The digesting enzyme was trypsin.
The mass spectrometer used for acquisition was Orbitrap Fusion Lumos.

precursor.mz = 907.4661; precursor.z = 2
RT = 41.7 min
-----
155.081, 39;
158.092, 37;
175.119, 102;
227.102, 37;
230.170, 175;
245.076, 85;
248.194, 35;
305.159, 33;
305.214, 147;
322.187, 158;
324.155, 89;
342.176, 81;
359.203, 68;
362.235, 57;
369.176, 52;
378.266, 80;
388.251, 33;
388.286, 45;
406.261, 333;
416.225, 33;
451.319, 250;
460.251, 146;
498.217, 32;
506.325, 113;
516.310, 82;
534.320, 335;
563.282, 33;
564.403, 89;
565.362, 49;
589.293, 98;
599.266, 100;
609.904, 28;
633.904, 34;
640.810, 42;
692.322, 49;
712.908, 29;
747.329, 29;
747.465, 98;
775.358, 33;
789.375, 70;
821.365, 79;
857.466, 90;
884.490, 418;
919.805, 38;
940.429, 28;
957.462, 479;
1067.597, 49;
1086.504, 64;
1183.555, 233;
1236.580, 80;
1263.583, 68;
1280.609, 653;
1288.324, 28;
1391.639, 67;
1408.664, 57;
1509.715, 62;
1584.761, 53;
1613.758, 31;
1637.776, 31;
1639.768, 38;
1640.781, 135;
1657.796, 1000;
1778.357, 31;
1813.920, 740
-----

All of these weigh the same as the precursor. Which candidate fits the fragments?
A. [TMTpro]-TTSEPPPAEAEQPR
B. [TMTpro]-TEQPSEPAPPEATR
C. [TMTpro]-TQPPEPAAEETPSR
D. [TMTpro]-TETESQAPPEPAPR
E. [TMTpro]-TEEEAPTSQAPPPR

[TMTpro]-TQPPEPAAEETPSR, labeled C. The number of matched b and y ions is 3 for A, 3 for B, 14 for C, 3 for D and 3 for E.

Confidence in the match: 99%
Annotation:
ion	m/z
p	1813.92
y12	1280.61
y9	957.46
b2	534.32
b1	406.26
y11	1183.56
intact tag	305.21
y4	460.25
a2	506.33
y1	175.12
internal PAAEET	599.27
y5	589.29
b5	857.47
internal PPE	324.16
b2-H2O	516.31
y3-NH3	342.18
a1	378.27
y7	789.38
y3	359.20
y12-NH3	1263.58
y13-NH3	1391.64
y10	1086.50
y13	1408.66
internal EPAA	369.18
y12^2+	640.81
internal PE	227.10
y1-NH3	158.09
internal PPEPAA	563.28
internal PAAEE	498.22
y9-NH3	940.43